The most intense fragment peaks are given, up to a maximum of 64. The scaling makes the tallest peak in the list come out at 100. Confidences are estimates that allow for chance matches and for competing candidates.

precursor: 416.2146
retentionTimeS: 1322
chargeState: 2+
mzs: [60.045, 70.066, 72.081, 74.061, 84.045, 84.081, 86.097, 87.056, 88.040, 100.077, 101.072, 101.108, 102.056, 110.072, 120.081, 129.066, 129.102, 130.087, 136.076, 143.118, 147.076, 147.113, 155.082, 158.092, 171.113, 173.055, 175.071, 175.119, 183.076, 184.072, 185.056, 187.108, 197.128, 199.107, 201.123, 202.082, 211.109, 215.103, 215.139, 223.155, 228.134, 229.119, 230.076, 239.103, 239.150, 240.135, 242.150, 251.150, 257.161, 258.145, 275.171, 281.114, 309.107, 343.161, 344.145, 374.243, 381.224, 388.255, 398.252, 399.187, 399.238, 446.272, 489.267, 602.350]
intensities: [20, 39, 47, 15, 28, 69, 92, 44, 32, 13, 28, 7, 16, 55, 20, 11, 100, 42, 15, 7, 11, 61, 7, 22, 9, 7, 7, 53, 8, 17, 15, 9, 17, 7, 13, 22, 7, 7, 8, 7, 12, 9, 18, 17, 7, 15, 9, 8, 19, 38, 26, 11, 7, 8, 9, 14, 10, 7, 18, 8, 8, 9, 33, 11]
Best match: NDLDVQK
Match probability: 0.99
Theoretical neutral mass: 830.4134 Da | Precursor error: +1.5 ppm | Bonds covered: 5 of 6 | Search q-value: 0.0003 | Protein match: Transmembrane GTPase fzo-1 (fzo-1, Q23424) | Organism: Caenorhabditis elegans
Fragment annotation: {"129.102": "y(1)-H2O", "86.097": "immonium L/I", "84.081": "immonium K-NH3", "147.113": "y(1)", "72.081": "immonium V", "87.056": "a(1)", "130.087": "y(1)-NH3", "258.145": "y(2)-NH3", "489.267": "y(4)", "88.040": "immonium D", "84.045": "immonium Q-NH3", "101.072": "immonium Q", "275.171": "y(2)", "202.082": "a(2)", "257.161": "y(2)-H2O", "230.076": "b(2)", "374.243": "y(3)", "602.350": "y(5)", "344.145": "DLD internal", "343.161": "b(3)", "101.108": "immonium K"}

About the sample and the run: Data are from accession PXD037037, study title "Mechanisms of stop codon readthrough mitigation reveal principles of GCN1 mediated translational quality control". Organisms in this study: Caenorhabditis elegans and Homo sapiens. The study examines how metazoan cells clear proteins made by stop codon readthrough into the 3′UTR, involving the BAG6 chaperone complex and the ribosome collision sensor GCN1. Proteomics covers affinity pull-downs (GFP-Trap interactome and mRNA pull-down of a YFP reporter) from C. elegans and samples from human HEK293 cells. Proteins were subjected to digestion with trypsin. Precursors were fragmented using HCD; instrument: Q Exactive HF.